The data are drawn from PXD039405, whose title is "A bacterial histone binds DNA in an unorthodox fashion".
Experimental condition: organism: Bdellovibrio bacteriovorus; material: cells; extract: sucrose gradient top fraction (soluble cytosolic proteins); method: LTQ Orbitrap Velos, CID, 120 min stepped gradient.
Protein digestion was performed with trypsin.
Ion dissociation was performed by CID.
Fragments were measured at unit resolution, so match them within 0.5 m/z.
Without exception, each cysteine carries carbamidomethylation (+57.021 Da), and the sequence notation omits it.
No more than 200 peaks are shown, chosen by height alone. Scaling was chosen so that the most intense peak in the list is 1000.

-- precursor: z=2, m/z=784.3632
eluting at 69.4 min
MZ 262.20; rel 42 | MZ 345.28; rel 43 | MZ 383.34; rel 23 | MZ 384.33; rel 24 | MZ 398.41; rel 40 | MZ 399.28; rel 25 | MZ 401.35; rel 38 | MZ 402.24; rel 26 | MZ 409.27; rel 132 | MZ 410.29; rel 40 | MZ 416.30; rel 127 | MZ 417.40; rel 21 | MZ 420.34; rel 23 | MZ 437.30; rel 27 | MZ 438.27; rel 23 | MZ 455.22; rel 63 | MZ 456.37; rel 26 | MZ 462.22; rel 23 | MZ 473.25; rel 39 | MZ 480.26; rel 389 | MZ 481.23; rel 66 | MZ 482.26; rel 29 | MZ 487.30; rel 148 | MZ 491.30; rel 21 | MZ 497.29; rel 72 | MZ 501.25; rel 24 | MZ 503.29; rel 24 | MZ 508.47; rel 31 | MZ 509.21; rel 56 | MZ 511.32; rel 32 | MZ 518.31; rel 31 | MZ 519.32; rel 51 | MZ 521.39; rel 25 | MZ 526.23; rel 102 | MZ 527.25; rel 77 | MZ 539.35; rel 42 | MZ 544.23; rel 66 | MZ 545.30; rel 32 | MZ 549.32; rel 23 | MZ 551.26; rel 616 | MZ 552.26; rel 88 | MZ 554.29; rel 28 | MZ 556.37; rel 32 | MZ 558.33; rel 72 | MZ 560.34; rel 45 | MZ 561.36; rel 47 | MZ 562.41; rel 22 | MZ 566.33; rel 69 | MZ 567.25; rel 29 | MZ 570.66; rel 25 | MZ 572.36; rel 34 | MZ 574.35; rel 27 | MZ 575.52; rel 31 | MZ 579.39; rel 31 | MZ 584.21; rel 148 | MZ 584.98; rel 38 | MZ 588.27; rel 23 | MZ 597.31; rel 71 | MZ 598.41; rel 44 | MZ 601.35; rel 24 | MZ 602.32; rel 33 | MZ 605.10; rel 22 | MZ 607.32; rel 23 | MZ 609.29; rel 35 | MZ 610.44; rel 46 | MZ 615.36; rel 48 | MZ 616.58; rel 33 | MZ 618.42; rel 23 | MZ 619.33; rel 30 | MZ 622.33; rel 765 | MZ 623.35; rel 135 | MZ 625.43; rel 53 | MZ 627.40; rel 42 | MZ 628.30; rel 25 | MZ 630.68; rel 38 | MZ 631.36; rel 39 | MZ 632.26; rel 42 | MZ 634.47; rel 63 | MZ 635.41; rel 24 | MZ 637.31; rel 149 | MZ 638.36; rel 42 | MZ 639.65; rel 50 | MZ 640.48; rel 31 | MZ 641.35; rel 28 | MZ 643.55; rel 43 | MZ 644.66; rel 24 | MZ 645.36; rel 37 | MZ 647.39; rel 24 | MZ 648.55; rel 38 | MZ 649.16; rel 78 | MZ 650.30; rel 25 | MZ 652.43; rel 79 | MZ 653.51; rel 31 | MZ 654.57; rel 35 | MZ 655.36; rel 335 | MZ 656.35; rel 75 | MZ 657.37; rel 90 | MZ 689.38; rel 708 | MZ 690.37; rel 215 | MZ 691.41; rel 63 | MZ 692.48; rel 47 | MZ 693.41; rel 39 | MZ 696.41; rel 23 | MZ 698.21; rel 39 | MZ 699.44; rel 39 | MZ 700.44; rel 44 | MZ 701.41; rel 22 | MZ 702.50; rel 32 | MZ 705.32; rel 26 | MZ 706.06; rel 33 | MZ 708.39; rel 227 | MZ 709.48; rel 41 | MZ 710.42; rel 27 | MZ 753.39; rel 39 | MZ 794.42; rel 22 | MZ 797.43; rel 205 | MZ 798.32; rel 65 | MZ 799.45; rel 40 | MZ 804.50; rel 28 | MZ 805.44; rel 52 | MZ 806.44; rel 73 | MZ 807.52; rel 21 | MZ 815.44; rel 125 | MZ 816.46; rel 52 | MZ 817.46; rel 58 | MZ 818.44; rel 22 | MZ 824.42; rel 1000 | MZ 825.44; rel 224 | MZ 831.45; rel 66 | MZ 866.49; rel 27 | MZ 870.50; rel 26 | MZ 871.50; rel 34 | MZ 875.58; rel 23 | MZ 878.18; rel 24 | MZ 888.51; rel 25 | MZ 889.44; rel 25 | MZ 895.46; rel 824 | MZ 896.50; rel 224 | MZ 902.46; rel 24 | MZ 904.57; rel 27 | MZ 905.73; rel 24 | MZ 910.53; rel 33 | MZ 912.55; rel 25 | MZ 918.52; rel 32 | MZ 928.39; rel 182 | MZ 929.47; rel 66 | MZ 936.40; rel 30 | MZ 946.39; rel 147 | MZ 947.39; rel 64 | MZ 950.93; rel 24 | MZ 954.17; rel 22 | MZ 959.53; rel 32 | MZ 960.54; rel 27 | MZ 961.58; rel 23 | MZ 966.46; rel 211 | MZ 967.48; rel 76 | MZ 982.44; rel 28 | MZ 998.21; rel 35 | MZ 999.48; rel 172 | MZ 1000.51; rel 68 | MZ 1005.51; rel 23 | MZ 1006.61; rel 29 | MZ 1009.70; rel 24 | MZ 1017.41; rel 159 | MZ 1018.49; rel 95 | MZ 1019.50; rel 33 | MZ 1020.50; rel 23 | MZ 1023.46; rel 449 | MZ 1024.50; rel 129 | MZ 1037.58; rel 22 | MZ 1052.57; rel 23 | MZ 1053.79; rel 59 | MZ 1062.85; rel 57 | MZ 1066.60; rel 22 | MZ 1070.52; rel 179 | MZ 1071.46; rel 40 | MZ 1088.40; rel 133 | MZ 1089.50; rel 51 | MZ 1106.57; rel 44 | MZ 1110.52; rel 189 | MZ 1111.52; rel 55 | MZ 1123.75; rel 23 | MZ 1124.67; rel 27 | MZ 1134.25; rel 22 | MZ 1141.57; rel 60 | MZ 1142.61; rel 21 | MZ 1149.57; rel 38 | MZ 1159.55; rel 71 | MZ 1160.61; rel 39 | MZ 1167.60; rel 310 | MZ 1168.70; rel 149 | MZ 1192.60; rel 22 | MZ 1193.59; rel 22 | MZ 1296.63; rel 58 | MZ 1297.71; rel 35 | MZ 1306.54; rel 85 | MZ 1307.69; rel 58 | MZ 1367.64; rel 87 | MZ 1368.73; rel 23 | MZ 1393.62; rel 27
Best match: TVAEGSGAAAMAAAM(+15.99)SR (confident)
PTMs: oxidation on M15; Monoisotopic mass: 1566.7130 Da; Precursor error: -0.8 ppm; Matched intensity: 58%; Bond coverage: 15 of 16; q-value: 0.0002; Residues whose order the peaks leave open: T1-V2
Peak annotations: [(262.20, "y2"), (409.27, "y3"), (410.29, "y3+i"), (480.26, "y4"), (481.23, "y4+i"), (551.26, "y5"), (552.26, "y5+i"), (574.35, "a7"), (584.21, "b7-H2O or y13²⁺"), (602.32, "b7"), (622.33, "y6"), (623.35, "y6+i"), (655.36, "b8-H2O"), (656.35, "b8-H2O+i"), (753.39, "y7"), (797.43, "b10-H2O"), (798.32, "b10-H2O+i"), (815.44, "b10"), (816.46, "b10+i"), (824.42, "y8"), (825.44, "y8+i"), (895.46, "y9"), (896.50, "y9+i"), (928.39, "b11-H2O"), (929.47, "b11-H2O+i"), (946.39, "b11"), (947.39, "b11+i"), (966.46, "y10"), (967.48, "y10+i"), (999.48, "b12-H2O"), (1000.51, "b12-H2O+i"), (1005.51, "y11-H2O"), (1017.41, "b12"), (1018.49, "b12+i"), (1023.46, "y11"), (1024.50, "y11+i"), (1070.52, "b13-H2O"), (1071.46, "b13-H2O+i"), (1088.40, "b13"), (1089.50, "b13+i"), (1110.52, "y12"), (1111.52, "y12+i"), (1141.57, "b14-H2O"), (1142.61, "b14-H2O+i"), (1149.57, "y13-H2O"), (1159.55, "b14"), (1160.61, "b14+i"), (1167.60, "y13"), (1168.70, "y13+i"), (1296.63, "y14"), (1297.71, "y14+i"), (1306.54, "b15"), (1307.69, "b15+i"), (1367.64, "y15"), (1368.73, "y15+i"), (1393.62, "b16")]